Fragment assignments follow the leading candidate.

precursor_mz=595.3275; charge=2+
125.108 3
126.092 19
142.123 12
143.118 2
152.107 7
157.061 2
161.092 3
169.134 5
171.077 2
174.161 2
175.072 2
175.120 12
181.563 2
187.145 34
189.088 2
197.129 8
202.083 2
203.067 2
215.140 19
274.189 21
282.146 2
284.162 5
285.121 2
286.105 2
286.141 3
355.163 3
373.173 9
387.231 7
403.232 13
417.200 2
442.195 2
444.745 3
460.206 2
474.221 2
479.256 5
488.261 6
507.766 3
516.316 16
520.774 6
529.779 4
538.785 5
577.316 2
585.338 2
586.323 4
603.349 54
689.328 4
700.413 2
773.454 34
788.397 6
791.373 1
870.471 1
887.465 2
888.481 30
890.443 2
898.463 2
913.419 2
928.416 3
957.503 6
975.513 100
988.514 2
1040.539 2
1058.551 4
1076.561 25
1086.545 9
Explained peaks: {"y1": 175.120, "y2": 274.189, "y3": 403.232, "y4": 516.316, "y5": 603.349, "y6": 773.454, "y6++": 387.231, "y7": 888.481, "y7++": 444.745, "y8": 975.513, "y8++": 488.261, "y9": 1076.561, "y9++": 538.785, "b2": 215.140, "b4": 417.200, "y5-H2O": 585.338, "y7-H2O": 870.471, "y8-H2O": 957.503, "y8-H2O++": 479.256, "y9-H2O": 1058.551, "y9-H2O++": 529.779, "b2-H2O": 197.129, "b3-H2O": 284.162, "b8-H2O": 898.463, "a2": 187.145, "precursor-H2O++": 586.323, "int. TS-CO": 161.092, "int. TS-H2O": 171.077, "int. SD-CO": 175.072, "int. TS": 189.088, "int. SD": 203.067, "int. DK(+42.01)": 286.141, "int. SDK(+42.01)-H2O": 355.163, "int. SDK(+42.01)": 373.173, "int. SDK(+42.01)S": 460.206, "int. TSDK(+42.01)": 474.221, "immonium K(ac)-NH3": 126.092, "immonium K(ac)": 143.118}
Leading candidate: LTSDK(+42.01)SLEVR
Reliability: 0.99
Alternative assignments: none in contention
PTMs: acetylation on K5; Elemental formula: C50H88N14O19; Precursor mass error: +4.6 ppm; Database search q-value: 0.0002; Source protein: Importin subunit beta-4 (KAP123, P40069); Observed mass: 1188.640 Da; Order not fixed by the main ion series: none

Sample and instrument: Species: Saccharomyces cerevisiae. The sample: material: cells; medium: medium lacking leucine and uracil. The sample was digested using trypsin. Setup: Orbitrap Eclipse, HCD.